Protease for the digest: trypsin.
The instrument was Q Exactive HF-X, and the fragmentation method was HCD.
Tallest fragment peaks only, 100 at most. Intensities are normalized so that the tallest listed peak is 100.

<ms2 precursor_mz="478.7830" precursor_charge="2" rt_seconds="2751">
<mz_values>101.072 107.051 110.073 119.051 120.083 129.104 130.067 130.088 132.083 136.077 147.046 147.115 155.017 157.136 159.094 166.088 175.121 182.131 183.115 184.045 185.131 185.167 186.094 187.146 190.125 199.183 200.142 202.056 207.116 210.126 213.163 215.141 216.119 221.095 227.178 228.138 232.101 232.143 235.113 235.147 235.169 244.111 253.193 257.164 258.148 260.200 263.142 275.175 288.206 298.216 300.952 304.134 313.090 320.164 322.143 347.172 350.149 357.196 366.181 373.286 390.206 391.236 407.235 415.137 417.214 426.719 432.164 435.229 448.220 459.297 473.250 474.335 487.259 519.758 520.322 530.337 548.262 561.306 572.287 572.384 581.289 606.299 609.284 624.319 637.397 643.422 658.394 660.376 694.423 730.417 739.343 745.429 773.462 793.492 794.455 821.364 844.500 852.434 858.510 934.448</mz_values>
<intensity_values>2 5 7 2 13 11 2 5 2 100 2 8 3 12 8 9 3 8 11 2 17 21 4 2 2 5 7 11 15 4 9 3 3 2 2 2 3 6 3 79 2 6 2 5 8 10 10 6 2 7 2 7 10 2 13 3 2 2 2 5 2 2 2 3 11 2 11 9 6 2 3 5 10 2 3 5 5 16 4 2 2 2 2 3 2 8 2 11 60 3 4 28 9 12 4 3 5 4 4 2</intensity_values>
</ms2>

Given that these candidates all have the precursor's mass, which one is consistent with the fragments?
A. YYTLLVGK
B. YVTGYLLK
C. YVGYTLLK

Choose C, YVGYTLLK.

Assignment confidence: confident
Ions assigned: y_1-H2O at 129.104; y_1-NH3 at 130.088; imm. Y at 136.077; y_1 at 147.115; a_2 at 235.147; y_2 at 260.200; b_2 at 263.142; internal-GYT-H2O at 304.134; b_3 at 320.164; internal-GYT at 322.143; y_3 at 373.286; internal-GYTL at 435.229; y_4 at 474.335; y_5 at 637.397; y_6 at 694.423; y_7 at 793.492
Another precursor seems to contribute: QVLGWLDHPDQK, 3+, precursor 479.26. Ions: b_2 at 228.138; y_2 at 275.175; y_3 at 390.206; y_4 at 487.259; y_5 at 624.319; y_6 at 739.343; y_7 at 852.434